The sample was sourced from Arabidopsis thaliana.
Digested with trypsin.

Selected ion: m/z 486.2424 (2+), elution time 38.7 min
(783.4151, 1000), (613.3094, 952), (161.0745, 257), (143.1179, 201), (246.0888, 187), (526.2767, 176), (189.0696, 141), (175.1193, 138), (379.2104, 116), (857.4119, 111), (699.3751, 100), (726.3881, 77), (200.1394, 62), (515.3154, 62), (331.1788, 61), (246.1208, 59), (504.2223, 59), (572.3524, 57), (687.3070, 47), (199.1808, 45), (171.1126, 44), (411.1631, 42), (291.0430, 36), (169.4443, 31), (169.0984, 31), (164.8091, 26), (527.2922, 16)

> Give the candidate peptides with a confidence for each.
GMGISFGFR (99%)

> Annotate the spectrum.
175.1193 (y1), 379.2104 (y3), 526.2767 (y4), 613.3094 (y5), 726.3881 (y6), 783.4151 (y7), 189.0696 (b2), 246.0888 (b3), 161.0745 (a2), 143.1179 (GI-CO internal), 171.1126 (GI internal)

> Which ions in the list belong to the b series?
b2 and b3.

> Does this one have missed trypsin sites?
No.